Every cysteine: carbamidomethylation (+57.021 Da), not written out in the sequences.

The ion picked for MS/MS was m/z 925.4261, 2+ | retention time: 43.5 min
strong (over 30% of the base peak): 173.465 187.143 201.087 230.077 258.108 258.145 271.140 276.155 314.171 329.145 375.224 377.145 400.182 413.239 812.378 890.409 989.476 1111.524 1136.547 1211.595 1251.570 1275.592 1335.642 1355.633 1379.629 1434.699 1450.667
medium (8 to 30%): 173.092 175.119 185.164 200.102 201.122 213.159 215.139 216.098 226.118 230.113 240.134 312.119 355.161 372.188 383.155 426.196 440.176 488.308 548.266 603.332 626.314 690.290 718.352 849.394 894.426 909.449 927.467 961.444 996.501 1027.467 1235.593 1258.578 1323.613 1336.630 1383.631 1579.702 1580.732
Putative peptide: AAQEAGADFVGDDDLVEK (very strong)
Monoisotopic mass: 1848.8378 Da
Bond coverage: 11 of 17
Order not shown by the fragments: A1-Q3, G6-A7, G11-D13, E17-K18
Fragment ions:
y13: 1379.629
y8: 890.409
internal-EAG: 258.108
y9: 989.476
b4: 400.182
b3: 271.140
y14: 1450.667
y10: 1136.547
internal-AQE: 329.145
y11: 1251.570
y3: 375.224
y2: 276.155
y2-H2O: 258.145
b4-NH3: 383.155
y5: 603.332
y4: 488.308
internal-AGA: 200.102
y15: 1579.702
a4: 372.188

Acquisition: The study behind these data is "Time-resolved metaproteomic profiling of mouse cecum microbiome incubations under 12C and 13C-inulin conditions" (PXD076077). Proteolysis: trypsin. Fragment spectra were generated by HCD and measured on Orbitrap Fusion.